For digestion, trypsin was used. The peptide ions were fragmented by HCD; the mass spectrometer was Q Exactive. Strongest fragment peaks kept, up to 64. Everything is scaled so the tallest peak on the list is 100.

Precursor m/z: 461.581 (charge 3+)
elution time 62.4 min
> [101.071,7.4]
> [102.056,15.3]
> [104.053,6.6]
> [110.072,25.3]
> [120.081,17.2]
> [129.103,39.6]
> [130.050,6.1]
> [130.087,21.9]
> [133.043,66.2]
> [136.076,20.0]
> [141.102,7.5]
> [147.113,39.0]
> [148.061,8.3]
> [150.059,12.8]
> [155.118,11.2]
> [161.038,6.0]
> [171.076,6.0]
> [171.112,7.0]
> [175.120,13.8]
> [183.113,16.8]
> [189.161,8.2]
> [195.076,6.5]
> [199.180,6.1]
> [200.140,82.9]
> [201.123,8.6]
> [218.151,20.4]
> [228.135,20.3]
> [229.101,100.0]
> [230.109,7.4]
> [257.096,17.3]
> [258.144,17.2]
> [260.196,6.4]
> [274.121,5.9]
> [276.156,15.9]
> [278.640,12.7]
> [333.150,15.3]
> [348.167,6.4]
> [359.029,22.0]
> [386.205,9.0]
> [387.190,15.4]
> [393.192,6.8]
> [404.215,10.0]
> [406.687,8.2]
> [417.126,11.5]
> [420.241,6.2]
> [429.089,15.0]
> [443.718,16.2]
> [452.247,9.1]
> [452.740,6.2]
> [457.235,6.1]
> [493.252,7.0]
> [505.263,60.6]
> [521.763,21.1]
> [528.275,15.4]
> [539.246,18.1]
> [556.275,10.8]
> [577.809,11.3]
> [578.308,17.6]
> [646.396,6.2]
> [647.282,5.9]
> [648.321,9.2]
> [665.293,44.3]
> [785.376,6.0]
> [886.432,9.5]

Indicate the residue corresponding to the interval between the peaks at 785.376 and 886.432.
Measured gap 101.056 versus residue mass 101.048: a match to threonine (T).

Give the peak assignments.
147.11  y1
218.15  y2
648.32  y6
785.38  y7
393.19  y7++
886.43  y8
443.72  y8++
493.25  y9++
521.76  y10++
578.31  y11++
228.14  b2
129.10  y1-H2O
130.09  y1-NH3
201.12  y2-NH3
200.14  a2
258.14  int(GVT)
102.06  Imm-E
110.07  Imm-H

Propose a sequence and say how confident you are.
* NLIGVTHTEAEAK - confident